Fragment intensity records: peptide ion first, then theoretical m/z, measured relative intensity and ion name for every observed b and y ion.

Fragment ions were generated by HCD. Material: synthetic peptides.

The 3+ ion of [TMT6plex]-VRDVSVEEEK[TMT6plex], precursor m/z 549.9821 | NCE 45
243.174, 16 <b2(2+)>; 300.687, 77 <b3(2+)>; 329.239, 14 <b1>; 350.221, 5 <b4(2+)>; 376.276, 100 <y1>
393.737, 31 <b5(2+)>; 443.271, 8 <b6(2+)>; 485.340, 7 <b2>; 505.318, 50 <y2>; 507.793, 26 <b7(2+)>
572.314, 17 <b8(2+)>; 600.367, 13 <b3>; 634.361, 45 <y3>; 636.835, 8 <b9(2+)>; 699.435, 4 <b4>
763.404, 36 <y4>; 786.467, 16 <b5>; 862.472, 6 <y5>; 885.536, 8 <b6>; 949.504, 9 <y6>
1014.578, 10 <b7>; 1048.572, 4 <y7>; 1143.621, 6 <b8>

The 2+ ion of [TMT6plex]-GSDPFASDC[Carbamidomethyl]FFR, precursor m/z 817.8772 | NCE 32
175.119, 10 <y1>; 287.192, 4 <b1>; 322.187, 1 <y2>; 374.224, 4 <b2>; 469.256, 1 <y3>
489.251, 100 <b3>; 586.303, 2 <b4>; 629.286, 33 <y4>; 733.372, 6 <b5>; 744.313, 2 <y5>
804.409, 7 <b6>; 831.345, 3 <y6>; 891.441, 3 <b7>; 902.383, 3 <y7>; 1006.468, 18 <b8>
1049.451, 2 <y8>; 1146.504, 83 <y9>; 1166.499, 4 <b9>; 1261.531, 2 <y10>; 1313.567, 3 <b10>
1348.563, 2 <y11>; 1460.635, 3 <b11>

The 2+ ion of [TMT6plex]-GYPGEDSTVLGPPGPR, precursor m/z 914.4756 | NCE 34
175.119, 4 <y1>; 272.172, 4 <y2>; 287.192, 45 <b1>; 329.193, 1 <y3>; 426.246, 4 <y4>
450.255, 100 <b2>; 523.299, 12 <y5>; 547.308, 3 <b3>; 580.320, 15 <y6>; 604.329, 3 <b4>
689.852, 5 <y14(2+)>; 693.404, 8 <y7>; 733.372, 7 <b5>; 771.383, 2 <y15(2+)>; 792.473, 4 <y8>
848.399, 25 <b6>; 935.431, 3 <b7>; 980.552, 31 <y10>; 1036.479, 5 <b8>; 1095.579, 7 <y11>
1135.547, 6 <b9>; 1224.622, 1 <y12>; 1248.631, 7 <b10>; 1281.643, 5 <y13>; 1305.652, 8 <b11>
1378.696, 38 <y14>; 1541.759, 2 <y15>

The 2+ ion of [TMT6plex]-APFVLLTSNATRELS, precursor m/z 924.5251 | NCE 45
301.207, 100 <b1>; 398.260, 13 <b2>; 504.278, 7 <y4>; 545.328, 39 <b3>; 605.325, 5 <y5>
644.397, 52 <b4>; 676.362, 5 <y6>; 757.481, 31 <b5>; 790.405, 4 <y7>; 870.565, 9 <b6>
877.437, 6 <y8>; 978.485, 10 <y9>; 1091.569, 7 <y10>; 1204.653, 6 <y11>; 1243.725, 1 <b10>
1303.722, 3 <y12>; 1547.843, 3 <y14>

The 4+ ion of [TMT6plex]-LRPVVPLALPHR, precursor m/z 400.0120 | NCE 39
156.593, 3 <y2(2+)>; 175.119, 62 <y1>; 205.119, 20 <y3(2+)>; 250.181, 3 <b2(2+)>; 298.708, 2 <b3(2+)>
312.178, 31 <y2>; 343.254, 1 <b1>; 348.242, 25 <b4(2+)>; 397.776, 90 <b5(2+)>; 409.231, 99 <y3>
446.303, 100 <b6(2+)>; 499.355, 3 <b2>; 502.845, 64 <b7(2+)>; 522.315, 5 <y4>; 538.363, 17 <b8(2+)>
593.352, 5 <y5>; 695.477, 3 <b4>; 794.545, 9 <b5>; 891.598, 1 <b6>; 1004.682, 3 <b7>

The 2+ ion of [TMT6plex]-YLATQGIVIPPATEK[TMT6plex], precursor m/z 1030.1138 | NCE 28
376.276, 7 <y1>; 393.234, 7 <b1>; 506.318, 7 <b2>; 577.355, 10 <b3>; 678.402, 7 <b4>
774.456, 3 <y5>; 806.461, 10 <b5>; 863.482, 7 <b6>; 871.509, 100 <y6>; 976.567, 20 <b7>
984.593, 17 <y7>; 1075.635, 23 <b8>; 1083.661, 13 <y8>; 1188.719, 53 <b9>; 1253.767, 7 <y10>

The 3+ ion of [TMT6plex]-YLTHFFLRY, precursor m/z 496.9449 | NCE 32
182.081, 2 <y1>; 338.182, 3 <y2>; 372.716, 25 <b4(2+)>; 393.234, 13 <b1>; 441.735, 13 <y6(2+)>
446.250, 6 <b5(2+)>; 451.266, 12 <y3>; 492.259, 1 <y7(2+)>; 506.318, 31 <b2>; 519.784, 4 <b6(2+)>
548.801, 1 <y8(2+)>; 576.326, 1 <b7(2+)>; 598.335, 60 <y4>; 607.365, 84 <b3>; 744.424, 13 <b4>
745.403, 100 <y5>; 882.462, 11 <y6>; 983.510, 3 <y7>; 1096.594, 1 <y8>

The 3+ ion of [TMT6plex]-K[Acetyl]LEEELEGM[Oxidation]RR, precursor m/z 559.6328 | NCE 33
166.114, 15 <y2(2+)>; 175.119, 60 <y1>; 200.642, 5 <b1(2+)>; 268.142, 87 <y4(2+)>; 321.705, 19 <b3(2+)>
331.220, 4 <y2>; 332.663, 7 <y5(2+)>; 386.226, 22 <b4(2+)>; 389.205, 90 <y6(2+)>; 400.276, 56 <b1>
450.747, 14 <b5(2+)>; 453.727, 55 <y7(2+)>; 507.289, 5 <b6(2+)>; 513.360, 71 <b2>; 518.248, 89 <y8(2+)>
535.277, 9 <y4>; 582.769, 6 <y9(2+)>; 600.321, 19 <b8(2+)>; 639.311, 15 <y10(2+)>; 642.402, 81 <b3>
664.320, 3 <y5>; 751.890, 17 <b10(2+)>; 771.445, 70 <b4>; 900.488, 100 <b5>; 1013.572, 15 <b6>
1142.614, 19 <b7>

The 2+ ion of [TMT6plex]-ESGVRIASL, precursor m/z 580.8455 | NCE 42
132.102, 31 <y1>; 219.134, 54 <y2>; 290.171, 5 <y3>; 359.213, 43 <b1>; 379.722, 85 <b5(2+)>
436.264, 9 <b6(2+)>; 446.245, 18 <b2>; 471.782, 23 <b7(2+)>; 503.266, 100 <b3>; 515.298, 38 <b8(2+)>
559.356, 6 <y5>; 602.335, 62 <b4>; 658.425, 3 <y6>; 715.446, 11 <y7>; 758.436, 3 <b5>
802.478, 58 <y8>

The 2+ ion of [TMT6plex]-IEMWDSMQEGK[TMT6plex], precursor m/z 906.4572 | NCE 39
343.254, 56 <b1>; 376.276, 24 <y1>; 433.297, 66 <y2>; 472.297, 100 <b2>; 562.340, 29 <y3>
603.337, 48 <b3>; 690.398, 20 <y4>; 789.417, 15 <b4>; 821.439, 13 <y5>; 904.444, 56 <b5>
908.471, 42 <y6>; 991.476, 23 <b6>; 1023.498, 16 <y7>; 1122.516, 9 <b7>; 1209.577, 11 <y8>
1250.575, 10 <b8>; 1340.618, 9 <y9>; 1379.617, 7 <b9>; 1436.639, 2 <b10>; 1469.660, 9 <y10>